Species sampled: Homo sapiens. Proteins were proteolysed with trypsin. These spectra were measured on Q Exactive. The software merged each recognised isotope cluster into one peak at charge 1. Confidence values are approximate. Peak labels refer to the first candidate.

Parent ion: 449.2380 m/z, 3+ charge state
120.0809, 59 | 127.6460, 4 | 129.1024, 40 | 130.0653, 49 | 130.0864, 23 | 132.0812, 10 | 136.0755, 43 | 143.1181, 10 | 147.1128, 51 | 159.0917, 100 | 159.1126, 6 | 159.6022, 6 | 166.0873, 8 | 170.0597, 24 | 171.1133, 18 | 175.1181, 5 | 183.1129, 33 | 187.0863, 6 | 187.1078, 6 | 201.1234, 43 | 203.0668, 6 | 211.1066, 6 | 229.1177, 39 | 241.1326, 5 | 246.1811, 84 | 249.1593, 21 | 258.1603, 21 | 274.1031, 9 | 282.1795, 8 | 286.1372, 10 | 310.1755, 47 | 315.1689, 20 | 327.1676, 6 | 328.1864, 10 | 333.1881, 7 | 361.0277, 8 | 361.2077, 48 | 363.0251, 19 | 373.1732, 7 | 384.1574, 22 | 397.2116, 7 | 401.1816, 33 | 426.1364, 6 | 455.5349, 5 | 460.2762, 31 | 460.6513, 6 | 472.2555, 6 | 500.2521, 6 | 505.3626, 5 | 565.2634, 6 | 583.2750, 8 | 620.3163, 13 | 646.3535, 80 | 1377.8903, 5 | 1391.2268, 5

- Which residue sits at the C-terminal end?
  It is lysine (K).

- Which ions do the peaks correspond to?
  147.1128 (y1+ +K), 246.1811 (y2+ +V), 361.2077 (y3+ +D), 460.2762 (y4+ +V), 646.3535 (y5+ +W), 229.1177 (b2+ +EV), 328.1864 (b3+ +V), 129.1024 (y1-H2O+), 130.0864 (y1-NH3+), 315.1689 (y5-NH3++), 211.1066 (b2-H2O+), 310.1755 (b3-H2O+), 583.2750 (b6-H2O+), 201.1234 (a2+), 143.1181 (VA-CO internal), 159.1126 (SV-CO internal), 171.1133 (VA internal), 187.1078 (SV internal), 203.0668 (DS internal), 274.1031 (ADS internal), 286.1372 (VAD internal), 373.1732 (VADS internal), 401.1816 (WVD internal), 472.2555 (SVWV internal), 500.2521 (VWVD internal), 159.0917 (imm W)

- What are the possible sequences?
  #1 EVVADSVWVDVK 99%

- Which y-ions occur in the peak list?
  y1, y2, y3, y4 and y5.

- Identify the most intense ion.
  For m/z 159.0917, the assignment is imm W: the immonium ion of tryptophan.

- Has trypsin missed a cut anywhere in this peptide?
  No missed sites.